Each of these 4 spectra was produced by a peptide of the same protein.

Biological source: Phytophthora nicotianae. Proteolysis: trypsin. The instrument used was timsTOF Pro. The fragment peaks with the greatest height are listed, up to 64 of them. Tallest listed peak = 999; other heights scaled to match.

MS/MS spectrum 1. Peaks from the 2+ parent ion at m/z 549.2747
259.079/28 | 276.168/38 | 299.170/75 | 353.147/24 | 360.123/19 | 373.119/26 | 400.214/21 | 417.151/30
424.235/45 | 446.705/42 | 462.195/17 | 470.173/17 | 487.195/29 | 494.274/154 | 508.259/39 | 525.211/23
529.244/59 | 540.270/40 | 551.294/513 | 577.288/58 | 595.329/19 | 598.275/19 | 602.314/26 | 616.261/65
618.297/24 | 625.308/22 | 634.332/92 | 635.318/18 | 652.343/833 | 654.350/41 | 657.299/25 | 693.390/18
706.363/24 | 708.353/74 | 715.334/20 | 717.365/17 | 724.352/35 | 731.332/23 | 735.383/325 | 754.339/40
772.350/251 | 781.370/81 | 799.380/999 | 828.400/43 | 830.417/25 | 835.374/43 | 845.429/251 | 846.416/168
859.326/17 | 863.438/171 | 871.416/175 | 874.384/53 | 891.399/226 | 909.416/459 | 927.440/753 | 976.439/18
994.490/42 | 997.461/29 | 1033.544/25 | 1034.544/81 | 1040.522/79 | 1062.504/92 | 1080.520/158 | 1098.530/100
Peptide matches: {"GLQM(ox)TGAFTR": 0.99}
What each peak is:
mz,ion
799.380,y7
652.343,y6
927.440,y8
551.294,y5
735.383,y7-CH4SO
863.438,y8-CH4SO
494.274,y4
634.332,y6-H2O
781.370,y7-H2O
1040.522,y9
299.170,b3
529.244,b5-H2O
540.270,precursor-H2O(2+)
276.168,y2
657.299,b7-H2O
635.318,y6-NH3

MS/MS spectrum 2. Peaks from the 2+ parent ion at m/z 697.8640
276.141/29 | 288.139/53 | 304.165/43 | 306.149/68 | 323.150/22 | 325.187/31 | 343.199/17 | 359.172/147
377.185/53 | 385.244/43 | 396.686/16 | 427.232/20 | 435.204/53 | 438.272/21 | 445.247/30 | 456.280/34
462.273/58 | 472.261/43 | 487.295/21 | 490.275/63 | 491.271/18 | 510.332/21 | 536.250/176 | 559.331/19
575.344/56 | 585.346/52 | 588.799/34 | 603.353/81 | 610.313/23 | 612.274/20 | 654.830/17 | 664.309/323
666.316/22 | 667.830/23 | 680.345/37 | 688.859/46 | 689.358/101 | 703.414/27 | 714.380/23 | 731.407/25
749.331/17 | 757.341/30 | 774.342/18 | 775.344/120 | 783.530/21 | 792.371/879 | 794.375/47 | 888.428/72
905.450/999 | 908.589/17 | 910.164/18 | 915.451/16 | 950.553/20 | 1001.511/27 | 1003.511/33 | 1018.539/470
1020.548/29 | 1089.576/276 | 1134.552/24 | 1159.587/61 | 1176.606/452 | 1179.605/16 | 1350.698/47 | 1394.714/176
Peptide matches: {"AFSALLQQTMER": 0.99}
What each peak is:
mz,ion
905.450,y7
792.371,y6
1018.539,y8
1176.606,y10
664.309,y5
1089.576,y9
536.250,y4
1394.714,precursor
359.172,b4-H2O
775.344,y6-NH3
689.358,precursor-NH3(2+)
603.353,b6
888.428,y7-NH3
306.149,b3
490.275,b5
1159.587,y10-NH3
462.273,a5
377.185,b4
435.204,y3
288.139,b3-H2O
585.346,b6-H2O
688.859,precursor-H2O(2+)
385.244,internal SALL
472.261,b5-H2O
304.165,y2
588.799,y10(2+)
703.414,a7
1001.511,y8-NH3
731.407,b7
714.380,b7-NH3
774.342,y6-H2O
396.686,y6(2+)

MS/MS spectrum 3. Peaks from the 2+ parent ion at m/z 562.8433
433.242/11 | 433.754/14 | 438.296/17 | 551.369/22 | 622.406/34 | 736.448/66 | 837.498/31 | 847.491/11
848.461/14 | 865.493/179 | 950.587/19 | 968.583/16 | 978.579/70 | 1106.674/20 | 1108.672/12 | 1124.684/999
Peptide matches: {"RPAILANEIK": 0.99}
What each peak is:
mz,ion
1124.684,precursor
865.493,b8
978.579,b9
736.448,b7
622.406,b6
837.498,a8
551.369,b5
950.587,a9
968.583,y9
848.461,b8-NH3

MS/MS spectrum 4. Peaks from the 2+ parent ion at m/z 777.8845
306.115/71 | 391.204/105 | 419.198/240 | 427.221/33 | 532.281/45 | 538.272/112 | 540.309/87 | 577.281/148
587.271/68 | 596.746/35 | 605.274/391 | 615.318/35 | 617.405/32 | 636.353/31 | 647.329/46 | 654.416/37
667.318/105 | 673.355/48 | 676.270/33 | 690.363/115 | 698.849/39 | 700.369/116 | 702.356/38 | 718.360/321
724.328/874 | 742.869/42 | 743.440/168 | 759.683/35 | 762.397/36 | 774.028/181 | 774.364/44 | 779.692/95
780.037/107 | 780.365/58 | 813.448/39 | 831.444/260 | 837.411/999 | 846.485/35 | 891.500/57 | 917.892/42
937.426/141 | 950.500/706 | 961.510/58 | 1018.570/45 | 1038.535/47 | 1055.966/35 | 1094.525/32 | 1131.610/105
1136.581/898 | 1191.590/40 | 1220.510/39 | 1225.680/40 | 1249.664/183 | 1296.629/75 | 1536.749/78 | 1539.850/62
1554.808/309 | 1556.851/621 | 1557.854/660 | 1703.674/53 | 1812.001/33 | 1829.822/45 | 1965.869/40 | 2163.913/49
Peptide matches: {"ASM(ox)IWIIGEYAER": 0.99}
What each peak is:
mz,ion
837.411,y7
1136.581,y9
724.328,y6
950.500,y8
605.274,b5
718.360,b6
831.444,b7
419.198,b4
1249.664,y10
577.281,a5
690.363,a6
538.272,y4
391.204,a4
306.115,b3
587.271,b5-H2O
698.849,y11(2+)
813.448,b7-H2O

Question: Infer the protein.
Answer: Beta-adaptin protein C (AM587_10008994, W2P8X7).

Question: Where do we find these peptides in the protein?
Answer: RPAILANEIK (328-337), ASMIWIIGEYAER (461-473), GLQMTGAFTR (697-706), AFSALLQQTMER (901-912).

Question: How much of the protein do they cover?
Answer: Of the 915 residues in the protein, the peptides cover 45, or 5%.